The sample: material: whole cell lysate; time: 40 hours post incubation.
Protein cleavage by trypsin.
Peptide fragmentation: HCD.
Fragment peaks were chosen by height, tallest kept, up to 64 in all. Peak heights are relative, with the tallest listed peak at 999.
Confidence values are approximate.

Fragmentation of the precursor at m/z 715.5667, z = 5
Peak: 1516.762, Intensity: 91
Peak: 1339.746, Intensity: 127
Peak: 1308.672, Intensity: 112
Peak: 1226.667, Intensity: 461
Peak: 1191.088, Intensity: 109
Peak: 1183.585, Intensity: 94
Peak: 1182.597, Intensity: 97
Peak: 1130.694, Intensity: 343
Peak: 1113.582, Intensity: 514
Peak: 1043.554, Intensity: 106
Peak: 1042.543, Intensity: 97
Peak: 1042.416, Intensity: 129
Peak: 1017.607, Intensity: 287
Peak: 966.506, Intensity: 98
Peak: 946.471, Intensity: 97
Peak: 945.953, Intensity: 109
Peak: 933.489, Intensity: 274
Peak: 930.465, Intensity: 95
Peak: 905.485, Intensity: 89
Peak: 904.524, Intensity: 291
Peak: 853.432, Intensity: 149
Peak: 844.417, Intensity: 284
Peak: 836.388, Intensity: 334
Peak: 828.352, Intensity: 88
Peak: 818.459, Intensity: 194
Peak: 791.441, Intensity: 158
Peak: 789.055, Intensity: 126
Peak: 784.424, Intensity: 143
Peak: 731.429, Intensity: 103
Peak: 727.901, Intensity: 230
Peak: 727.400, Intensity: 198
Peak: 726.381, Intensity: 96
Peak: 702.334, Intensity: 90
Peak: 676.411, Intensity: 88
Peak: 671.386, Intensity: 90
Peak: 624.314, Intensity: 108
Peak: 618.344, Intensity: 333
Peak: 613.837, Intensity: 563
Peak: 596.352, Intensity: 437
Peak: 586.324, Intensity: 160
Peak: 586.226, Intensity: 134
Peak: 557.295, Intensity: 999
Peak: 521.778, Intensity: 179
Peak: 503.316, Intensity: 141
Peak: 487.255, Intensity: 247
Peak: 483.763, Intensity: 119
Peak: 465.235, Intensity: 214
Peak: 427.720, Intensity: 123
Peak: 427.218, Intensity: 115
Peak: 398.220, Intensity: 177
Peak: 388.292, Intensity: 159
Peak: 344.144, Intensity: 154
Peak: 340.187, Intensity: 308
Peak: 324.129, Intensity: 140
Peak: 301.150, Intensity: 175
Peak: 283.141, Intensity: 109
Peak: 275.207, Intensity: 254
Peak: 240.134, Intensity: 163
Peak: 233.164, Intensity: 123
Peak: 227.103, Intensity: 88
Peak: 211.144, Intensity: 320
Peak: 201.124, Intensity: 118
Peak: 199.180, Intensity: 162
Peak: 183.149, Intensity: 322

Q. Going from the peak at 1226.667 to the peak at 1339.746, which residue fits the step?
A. Here the gap is 113.079, a match for leucine or isoleucine (L/I) with its residue mass of 113.084.

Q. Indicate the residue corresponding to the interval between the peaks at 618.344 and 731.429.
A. Spacing 113.085 -> leucine or isoleucine (L/I), residue mass 113.084.

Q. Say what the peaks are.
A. 275.207 -> y2 +KK | 388.292 -> y3 +I | 503.316 -> y4 +D | 618.344 -> y5 +D | 731.429 -> y6 +L | 818.459 -> y7 +S | 933.489 -> y8 +D | 1308.672 -> y11 +DIF | 1516.762 -> y13 +HA | 398.220 -> b3 +FLH | 465.235 -> b7^2+ | 1042.543 -> b8 +I | 521.778 -> b8^2+ | 1113.582 -> b9 +A | 557.295 -> b9^2+ | 1226.667 -> b10 +I | 613.837 -> b10^2+ | 1339.746 -> b11 +I | 727.400 -> b12^2+ +N | 784.424 -> b13^2+ +N | 1191.088 -> b20^2+ | 233.164 -> a2 | 201.124 -> internal SL | 324.129 -> internal DHA | 344.144 -> internal LDD | 727.901 -> b12^2+ isotope | 1043.554 -> b8 isotope

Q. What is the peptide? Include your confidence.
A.
1) FLHYRPDIAIINNVEFDHADIFDSLDDIKK | high, 99%